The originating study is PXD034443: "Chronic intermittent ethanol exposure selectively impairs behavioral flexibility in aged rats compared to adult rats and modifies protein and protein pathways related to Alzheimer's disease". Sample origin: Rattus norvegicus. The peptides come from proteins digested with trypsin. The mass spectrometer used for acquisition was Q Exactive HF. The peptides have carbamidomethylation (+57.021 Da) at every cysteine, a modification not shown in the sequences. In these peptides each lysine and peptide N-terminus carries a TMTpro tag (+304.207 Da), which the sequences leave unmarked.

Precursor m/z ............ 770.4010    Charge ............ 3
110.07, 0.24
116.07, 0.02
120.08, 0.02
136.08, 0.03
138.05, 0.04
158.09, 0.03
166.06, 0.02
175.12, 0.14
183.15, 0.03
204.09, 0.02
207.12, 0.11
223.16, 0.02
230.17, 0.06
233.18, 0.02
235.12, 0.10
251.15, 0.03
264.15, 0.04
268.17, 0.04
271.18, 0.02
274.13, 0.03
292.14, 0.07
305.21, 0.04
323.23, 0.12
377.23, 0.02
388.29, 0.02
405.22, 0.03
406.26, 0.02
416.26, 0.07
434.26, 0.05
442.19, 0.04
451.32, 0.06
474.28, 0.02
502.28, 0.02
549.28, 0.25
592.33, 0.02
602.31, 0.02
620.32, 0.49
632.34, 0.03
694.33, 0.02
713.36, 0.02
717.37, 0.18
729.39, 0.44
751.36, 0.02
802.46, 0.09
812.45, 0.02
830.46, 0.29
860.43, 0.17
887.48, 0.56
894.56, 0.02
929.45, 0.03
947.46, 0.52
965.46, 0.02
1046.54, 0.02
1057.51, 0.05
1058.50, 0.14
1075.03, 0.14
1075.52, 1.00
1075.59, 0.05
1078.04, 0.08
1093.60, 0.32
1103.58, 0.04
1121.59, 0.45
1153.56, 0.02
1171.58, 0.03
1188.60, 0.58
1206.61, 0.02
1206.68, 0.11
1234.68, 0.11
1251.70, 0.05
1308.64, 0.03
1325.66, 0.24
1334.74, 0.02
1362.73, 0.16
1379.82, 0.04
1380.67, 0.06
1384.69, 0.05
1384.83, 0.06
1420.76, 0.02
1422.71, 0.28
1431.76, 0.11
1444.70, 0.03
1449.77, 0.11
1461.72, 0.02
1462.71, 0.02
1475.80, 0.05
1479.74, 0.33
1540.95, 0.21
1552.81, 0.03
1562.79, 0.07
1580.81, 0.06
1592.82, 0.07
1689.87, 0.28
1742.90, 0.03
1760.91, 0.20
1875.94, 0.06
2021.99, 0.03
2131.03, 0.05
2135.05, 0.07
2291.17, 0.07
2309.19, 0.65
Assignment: EDAPIGPHLQSMPSEQIR (confident, 99%)
PTMs: only the fixed ones; Elemental formula: C93[13C]7H162N26[15N]2O32S; Calculated monoisotopic mass: 2308.1806 Da; Bonds covered: 16 of 17; From protein: Eukaryotic translation initiation factor 3 subunit A (Eif3a, Q1JU68); Location: 503-520; Taxon: Rattus norvegicus; Observed mass: 2308.181 Da; Order not shown by the fragments: S14-E15
Identified fragments: y1 = 175.12; y3 = 416.26; y5 = 632.34; y6 = 729.39; y7 = 860.43; y8 = 947.46; y9 = 1075.52; y10 = 1188.60; y11 = 1325.66; y12 = 1422.71; y13 = 1479.74; y14 = 1592.82; y15 = 1689.87; y16 = 1760.91; y17 = 1875.94; b1 = 434.26; b2 = 549.28; b3 = 620.32; b4 = 717.37; b5 = 830.46; b6 = 887.48; b8 = 1121.59; b9 = 1234.68; b10 = 1362.73; b11 = 1449.77; b12 = 1580.81; b16 = 2021.99; y1-NH3 = 158.09; y2-NH3 = 271.18; y8-H2O = 929.45; y9-H2O = 1057.51; y9-NH3 = 1058.50; y10-NH3 = 1171.58; y11-NH3 = 1308.64; y13-H2O = 1461.72; y13-NH3 = 1462.71; y16-H2O = 1742.90; b3-H2O = 602.31; b5-H2O = 812.45; b8-H2O = 1103.58; b11-H2O = 1431.76; b12-H2O = 1562.79; a1 = 406.26; a3 = 592.33; a5 = 802.46; a8 = 1093.60; a9 = 1206.68; a10 = 1334.74; a12 = 1552.81; precursor = 2309.19; internal PH-CO = 207.12; internal HL-CO = 223.16; internal PH = 235.12; internal HL = 251.15; internal PIG = 268.17; internal GPH = 292.14; internal IGPH = 405.22; internal PSEQ = 442.19; internal PIGPH = 502.28; internal PHLQSM = 694.33; immonium H = 110.07; intact tag = 305.21